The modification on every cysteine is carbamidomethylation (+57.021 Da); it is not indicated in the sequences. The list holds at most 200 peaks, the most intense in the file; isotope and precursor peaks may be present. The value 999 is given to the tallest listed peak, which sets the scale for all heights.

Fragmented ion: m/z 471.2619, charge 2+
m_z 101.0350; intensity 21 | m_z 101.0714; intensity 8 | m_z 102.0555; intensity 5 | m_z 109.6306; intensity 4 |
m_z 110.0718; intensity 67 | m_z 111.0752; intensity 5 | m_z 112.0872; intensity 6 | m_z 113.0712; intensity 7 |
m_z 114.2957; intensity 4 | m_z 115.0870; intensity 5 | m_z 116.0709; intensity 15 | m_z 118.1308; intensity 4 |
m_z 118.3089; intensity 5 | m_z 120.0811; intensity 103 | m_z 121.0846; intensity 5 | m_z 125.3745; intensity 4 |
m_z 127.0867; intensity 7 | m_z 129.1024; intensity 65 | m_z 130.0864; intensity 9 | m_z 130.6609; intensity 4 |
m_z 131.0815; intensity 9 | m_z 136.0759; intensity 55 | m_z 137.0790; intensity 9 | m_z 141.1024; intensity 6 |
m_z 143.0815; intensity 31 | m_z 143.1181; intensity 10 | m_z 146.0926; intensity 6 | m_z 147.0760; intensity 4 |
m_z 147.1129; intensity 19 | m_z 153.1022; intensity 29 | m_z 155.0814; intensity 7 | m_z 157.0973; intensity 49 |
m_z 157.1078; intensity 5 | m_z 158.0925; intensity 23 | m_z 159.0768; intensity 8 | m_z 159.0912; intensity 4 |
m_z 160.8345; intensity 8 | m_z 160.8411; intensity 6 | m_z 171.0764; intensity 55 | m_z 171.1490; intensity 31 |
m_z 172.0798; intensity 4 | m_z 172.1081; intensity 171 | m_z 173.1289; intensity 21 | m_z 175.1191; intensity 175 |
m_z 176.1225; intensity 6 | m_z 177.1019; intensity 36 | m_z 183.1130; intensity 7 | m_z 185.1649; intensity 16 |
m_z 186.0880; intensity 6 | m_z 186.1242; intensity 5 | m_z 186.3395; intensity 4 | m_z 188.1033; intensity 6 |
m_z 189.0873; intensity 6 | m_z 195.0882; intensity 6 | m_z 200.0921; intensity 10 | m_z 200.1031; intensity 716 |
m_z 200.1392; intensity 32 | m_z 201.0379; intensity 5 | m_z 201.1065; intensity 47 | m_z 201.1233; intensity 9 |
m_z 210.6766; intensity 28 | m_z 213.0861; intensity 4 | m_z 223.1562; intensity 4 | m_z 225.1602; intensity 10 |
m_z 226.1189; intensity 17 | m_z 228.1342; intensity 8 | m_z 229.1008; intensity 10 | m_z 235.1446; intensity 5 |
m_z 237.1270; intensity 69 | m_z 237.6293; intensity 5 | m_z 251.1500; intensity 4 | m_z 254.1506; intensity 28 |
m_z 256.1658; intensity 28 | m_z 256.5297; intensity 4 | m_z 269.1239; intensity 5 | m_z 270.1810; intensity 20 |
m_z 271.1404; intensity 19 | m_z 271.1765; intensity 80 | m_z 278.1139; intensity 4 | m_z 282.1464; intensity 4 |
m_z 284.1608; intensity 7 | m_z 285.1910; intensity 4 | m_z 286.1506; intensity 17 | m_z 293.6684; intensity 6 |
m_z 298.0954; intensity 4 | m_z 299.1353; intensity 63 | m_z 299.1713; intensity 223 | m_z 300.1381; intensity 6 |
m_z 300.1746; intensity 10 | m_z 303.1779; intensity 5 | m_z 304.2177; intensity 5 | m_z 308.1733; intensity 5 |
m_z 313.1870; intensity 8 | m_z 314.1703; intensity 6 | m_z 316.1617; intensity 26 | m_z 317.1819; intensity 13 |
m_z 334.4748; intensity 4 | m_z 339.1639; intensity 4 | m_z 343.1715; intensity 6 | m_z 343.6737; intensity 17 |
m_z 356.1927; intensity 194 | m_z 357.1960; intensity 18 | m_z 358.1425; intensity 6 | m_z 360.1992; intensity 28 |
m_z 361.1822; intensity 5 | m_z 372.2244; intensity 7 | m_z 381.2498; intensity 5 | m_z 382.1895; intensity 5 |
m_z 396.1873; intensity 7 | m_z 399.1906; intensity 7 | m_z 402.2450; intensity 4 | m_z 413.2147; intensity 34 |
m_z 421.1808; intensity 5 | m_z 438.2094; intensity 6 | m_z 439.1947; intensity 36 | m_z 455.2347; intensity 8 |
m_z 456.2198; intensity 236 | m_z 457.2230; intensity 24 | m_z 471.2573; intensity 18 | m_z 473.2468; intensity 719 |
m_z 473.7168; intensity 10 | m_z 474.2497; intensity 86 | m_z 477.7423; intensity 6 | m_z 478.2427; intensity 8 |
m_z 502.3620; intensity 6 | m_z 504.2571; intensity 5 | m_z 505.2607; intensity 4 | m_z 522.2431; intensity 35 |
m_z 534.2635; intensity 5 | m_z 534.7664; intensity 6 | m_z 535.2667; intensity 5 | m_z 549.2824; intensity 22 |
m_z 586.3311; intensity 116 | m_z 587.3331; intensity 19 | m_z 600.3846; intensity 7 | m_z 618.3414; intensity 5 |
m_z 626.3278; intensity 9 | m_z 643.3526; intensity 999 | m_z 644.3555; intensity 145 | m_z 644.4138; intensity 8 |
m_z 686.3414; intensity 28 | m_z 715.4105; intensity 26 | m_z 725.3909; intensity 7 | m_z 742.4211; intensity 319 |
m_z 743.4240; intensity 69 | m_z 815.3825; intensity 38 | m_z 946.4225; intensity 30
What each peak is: 147.1129 -> y1 +K | 643.3526 -> y5 | 742.4211 -> y6 +V | 200.1031 -> b2 +AQ | 299.1713 -> b3 +V | 413.2147 -> b4 +N | 129.1024 -> y1-H2O | 130.0864 -> y1-NH3 | 626.3278 -> y5-NH3 | 725.3909 -> y6-NH3 | 282.1464 -> b3-NH3 | 396.1873 -> b4-NH3 | 172.1081 -> a2 | 271.1765 -> a3 | 200.1392 -> internal QV-CO | 228.1342 -> internal QV | 286.1506 -> internal ER | 101.0714 -> Q immonium | 102.0555 -> E immonium | 112.0872 -> R-NH3 immonium | 201.1065 -> b2 isotope | 300.1746 -> b3 isotope | 644.3555 -> y5 isotope | 743.4240 -> y6 isotope
Possible peptides:
1) AQVNPERK (0.85)
Calculated mass: 940.5090 Da; Precursor mass error: +0.2 ppm; Matched intensity: 49%; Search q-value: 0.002; Organism: Homo sapiens; Observed mass: 940.509 Da; Termini: one end was not made by the enzyme

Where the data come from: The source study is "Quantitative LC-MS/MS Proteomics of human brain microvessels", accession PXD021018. Taxonomy: Homo sapiens. Sample conditions: material: brain microvessels; extract: tryptic peptides (FASP). The digestion used trypsin. Tandem mass spectra were obtained on Q Exactive HF by means of HCD fragmentation.